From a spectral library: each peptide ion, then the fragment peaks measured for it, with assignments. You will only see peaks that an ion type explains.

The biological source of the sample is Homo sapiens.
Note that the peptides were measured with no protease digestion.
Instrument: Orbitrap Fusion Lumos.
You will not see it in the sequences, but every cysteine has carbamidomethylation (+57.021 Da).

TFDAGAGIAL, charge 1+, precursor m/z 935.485
• 120.080;178 <Imm-F>
• 203.139;120 <y2>
• 221.128;235 <a2>
• 242.150;119 <internal-AGI>
• 244.092;240 <internal-DAG>
• 249.123;170 <b2>
• 257.124;255 <internal-AGAG>
• 315.129;226 <internal-DAGA>
• 364.149;637 <b3>
• 435.187;151 <b4>
• 474.198;475 <b5-H2O>
• 492.207;221 <b5>
• 545.234;237 <b6-H2O>
• 602.255;999 <b7-H2O>
• 620.266;547 <b7>
• 715.339;193 <b8-H2O>
• 786.371;175 <b9-H2O>
Confidence in the match: 0.99

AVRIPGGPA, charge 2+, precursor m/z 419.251
• 143.118;62 <a2>
• 155.081;36 <internal-PG>
• 187.108;304 <y2>
• 226.118;24 <y3-H2O>
• 244.129;38 <y3>
• 326.199;36 <b7 2+>
• 327.213;93 <b3>
• 398.203;75 <y5>
• 412.302;42 <a4>
• 440.297;80 <b4>
• 566.379;22 <a6>
• 594.372;82 <b6>
• 623.399;198 <a7>
• 651.393;999 <b7>
• 667.387;131 <y7>
• 766.456;22 <y8>
Confidence in the match: 0.99